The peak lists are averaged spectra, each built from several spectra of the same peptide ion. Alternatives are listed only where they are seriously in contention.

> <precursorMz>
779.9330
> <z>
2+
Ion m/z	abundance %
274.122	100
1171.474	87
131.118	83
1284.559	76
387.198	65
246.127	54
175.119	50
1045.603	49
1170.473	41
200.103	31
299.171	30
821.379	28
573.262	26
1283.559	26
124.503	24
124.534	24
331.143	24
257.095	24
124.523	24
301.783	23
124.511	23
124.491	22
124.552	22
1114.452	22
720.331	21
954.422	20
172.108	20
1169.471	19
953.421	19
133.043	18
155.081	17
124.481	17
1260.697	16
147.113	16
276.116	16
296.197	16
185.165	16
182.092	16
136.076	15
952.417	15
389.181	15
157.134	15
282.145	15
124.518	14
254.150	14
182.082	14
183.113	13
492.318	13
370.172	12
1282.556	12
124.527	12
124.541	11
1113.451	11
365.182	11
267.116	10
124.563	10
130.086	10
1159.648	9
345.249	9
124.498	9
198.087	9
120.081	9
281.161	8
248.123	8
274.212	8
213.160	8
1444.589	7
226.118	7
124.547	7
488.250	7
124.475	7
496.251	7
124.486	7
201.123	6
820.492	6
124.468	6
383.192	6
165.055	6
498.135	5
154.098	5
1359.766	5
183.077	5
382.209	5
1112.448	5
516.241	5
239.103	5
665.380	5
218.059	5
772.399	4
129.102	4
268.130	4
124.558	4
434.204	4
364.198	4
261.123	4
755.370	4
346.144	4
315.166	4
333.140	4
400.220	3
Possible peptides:
1) QAVTNPQNTLFAIK(+14.02) (prob. 99%)
Intensity explained: 16%
Bond coverage: 8 of 13
Species: Escherichia coli
Order not fixed by the main ion series: Q1-A2, P6-Q7, N8-L10, I13-K14
Identified fragments:
imm F: 120.08
a2: 172.11
b2-H2O: 182.09
b2-NH3: 183.08
b2: 200.10
y2: 274.21
b3-H2O: 281.16
b3-NH3: 282.15
b3: 299.17
y3: 345.25
b4-H2O: 382.21
b4-NH3: 383.19
b4: 400.22
y4: 492.32
b5-H2O: 496.25
y7: 820.49
y9: 1045.60
y10: 1159.65
y11: 1260.70
y12: 1359.77

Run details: Sample source (organism): Escherichia coli. Fragmented by HCD.